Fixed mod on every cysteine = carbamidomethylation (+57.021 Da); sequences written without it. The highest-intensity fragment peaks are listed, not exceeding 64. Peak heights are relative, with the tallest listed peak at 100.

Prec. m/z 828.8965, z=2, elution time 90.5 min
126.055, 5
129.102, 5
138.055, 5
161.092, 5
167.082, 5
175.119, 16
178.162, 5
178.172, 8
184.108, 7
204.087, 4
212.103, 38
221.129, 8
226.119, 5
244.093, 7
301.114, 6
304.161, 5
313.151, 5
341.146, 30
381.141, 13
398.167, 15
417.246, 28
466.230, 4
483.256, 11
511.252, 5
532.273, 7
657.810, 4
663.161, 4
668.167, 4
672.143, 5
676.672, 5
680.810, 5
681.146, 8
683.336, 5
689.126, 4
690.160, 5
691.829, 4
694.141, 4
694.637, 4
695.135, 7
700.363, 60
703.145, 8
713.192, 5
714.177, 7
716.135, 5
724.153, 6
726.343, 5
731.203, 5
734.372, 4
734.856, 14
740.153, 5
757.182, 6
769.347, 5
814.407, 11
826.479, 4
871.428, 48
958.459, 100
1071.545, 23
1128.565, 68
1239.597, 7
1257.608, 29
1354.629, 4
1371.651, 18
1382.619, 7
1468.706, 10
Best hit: TSPNEGLSGNPADIER
Probability: 0.50
Other candidates: TSPNEGLSGNPADLER, 0.50
Mass alone cannot separate the I and L versions.
Neutral mass: 1655.778 Da
Peak identities for the first candidate: y1 at 175.119, y2 at 304.161, y3 at 417.246, y4 at 532.273, y6 at 700.363, y7 at 814.407, y8 at 871.428, y9 at 958.459, y10 at 1071.545, y11 at 1128.565, y12 at 1257.608, y13 at 1371.651, y14 at 1468.706, y14^2+ at 734.856, y6-NH3 at 683.336, y12-H2O at 1239.597, y13-NH3 at 1354.629, y14-NH3^2+ at 726.343, a2 at 161.092, internal-PN-CO at 184.108, internal-PN at 212.103, internal-NE at 244.093, internal-NEG at 301.114, internal-PNE at 341.146, internal-PNEG at 398.167, internal-PNEGL at 511.252

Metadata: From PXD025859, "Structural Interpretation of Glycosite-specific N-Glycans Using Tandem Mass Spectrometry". Sample details: organism: Mus musculus; material: brain; treatment: untreated; extract: C18 desalting, MAX then HILIC glycopeptide enrichment. Enzyme: trypsin. Instrument and fragmentation method: Orbitrap Fusion Lumos, HCD.